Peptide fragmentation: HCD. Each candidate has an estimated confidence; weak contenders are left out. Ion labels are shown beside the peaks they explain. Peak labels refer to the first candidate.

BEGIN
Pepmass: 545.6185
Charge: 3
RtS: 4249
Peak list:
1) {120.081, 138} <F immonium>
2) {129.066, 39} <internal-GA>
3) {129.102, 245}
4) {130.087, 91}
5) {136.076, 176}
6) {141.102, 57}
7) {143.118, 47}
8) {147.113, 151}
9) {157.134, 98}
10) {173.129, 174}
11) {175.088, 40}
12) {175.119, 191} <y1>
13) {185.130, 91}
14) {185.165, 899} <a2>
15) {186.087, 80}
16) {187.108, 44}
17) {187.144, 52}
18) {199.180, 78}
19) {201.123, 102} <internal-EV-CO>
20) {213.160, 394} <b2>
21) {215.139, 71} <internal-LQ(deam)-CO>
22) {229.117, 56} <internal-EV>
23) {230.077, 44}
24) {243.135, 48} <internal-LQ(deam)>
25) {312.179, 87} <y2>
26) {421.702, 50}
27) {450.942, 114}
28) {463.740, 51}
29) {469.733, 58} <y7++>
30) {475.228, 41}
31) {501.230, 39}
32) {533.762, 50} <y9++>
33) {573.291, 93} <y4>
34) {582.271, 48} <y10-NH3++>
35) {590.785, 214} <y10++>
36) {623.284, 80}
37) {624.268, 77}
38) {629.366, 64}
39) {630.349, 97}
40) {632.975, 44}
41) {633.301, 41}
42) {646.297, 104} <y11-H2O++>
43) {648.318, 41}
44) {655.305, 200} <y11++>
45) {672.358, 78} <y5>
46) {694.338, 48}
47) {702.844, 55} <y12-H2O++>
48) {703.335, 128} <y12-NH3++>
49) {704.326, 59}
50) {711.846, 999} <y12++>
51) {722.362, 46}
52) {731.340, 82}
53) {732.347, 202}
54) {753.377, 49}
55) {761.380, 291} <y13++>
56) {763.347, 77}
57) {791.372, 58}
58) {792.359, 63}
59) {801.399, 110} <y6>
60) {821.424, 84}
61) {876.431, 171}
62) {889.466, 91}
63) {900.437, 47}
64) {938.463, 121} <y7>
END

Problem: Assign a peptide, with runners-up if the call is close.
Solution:
1) IVLQ(deam)NGAHEVFNHR 85%
2) IVLQN(deam)GAHEVFNHR 15%